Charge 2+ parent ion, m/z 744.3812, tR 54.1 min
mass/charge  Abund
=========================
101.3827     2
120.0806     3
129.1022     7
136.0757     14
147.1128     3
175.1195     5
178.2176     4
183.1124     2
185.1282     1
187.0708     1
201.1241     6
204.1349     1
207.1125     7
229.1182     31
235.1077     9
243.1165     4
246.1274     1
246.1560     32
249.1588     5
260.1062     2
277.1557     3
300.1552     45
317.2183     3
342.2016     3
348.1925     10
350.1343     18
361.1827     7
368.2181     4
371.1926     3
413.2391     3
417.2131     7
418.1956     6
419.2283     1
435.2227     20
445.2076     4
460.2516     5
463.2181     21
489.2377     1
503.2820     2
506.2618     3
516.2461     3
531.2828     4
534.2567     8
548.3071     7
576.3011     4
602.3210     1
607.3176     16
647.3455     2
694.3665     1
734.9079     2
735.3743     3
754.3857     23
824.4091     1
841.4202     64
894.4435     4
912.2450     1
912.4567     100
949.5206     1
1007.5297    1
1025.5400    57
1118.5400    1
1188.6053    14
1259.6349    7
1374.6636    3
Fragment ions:
* 175.1195 = y1 +R
* 246.1560 = y2 +A
* 361.1827 = y3 +D
* 460.2516 = y4 +V
* 607.3176 = y5 +F
* 754.3857 = y6 +F
* 841.4202 = y7 +S
* 912.4567 = y8 +A
* 1025.5400 = y9 +L
* 1188.6053 = y10 +Y
* 1259.6349 = y11 +A
* 1374.6636 = y12 +D
* 229.1182 = b2 +LD
* 300.1552 = b3 +A
* 463.2181 = b4 +Y
* 576.3011 = b5 +L
* 647.3455 = b6 +A
* 894.4435 = y8-H2O
* 1007.5297 = y9-H2O
* 445.2076 = b4-H2O
* 201.1241 = a2
* 435.2227 = a4
* 548.3071 = a5
* 735.3743 = precursor-H2O^2+
* 185.1282 = internal LA
* 187.0708 = internal DA
* 207.1125 = internal AY-CO
* 235.1077 = internal AY
* 249.1588 = internal YL-CO
* 277.1557 = internal YL
* 348.1925 = internal AYL
* 350.1343 = internal DAY
* 419.2283 = internal AYLA
* 120.0806 = immonium F
* 136.0757 = immonium Y
Match: LDAYLASFFVDAR, 99%
Formula: C70H102N16O20
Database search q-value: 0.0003
Observed mass: 1486.748 Da
Termini: one end was not made by the enzyme

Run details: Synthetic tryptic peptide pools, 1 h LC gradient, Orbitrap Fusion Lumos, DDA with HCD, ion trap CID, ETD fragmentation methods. Experimental condition: run type: standard; material: synthetic tryptic peptide pool. The method of fragmentation was HCD. These are synthetic peptides, not a digest.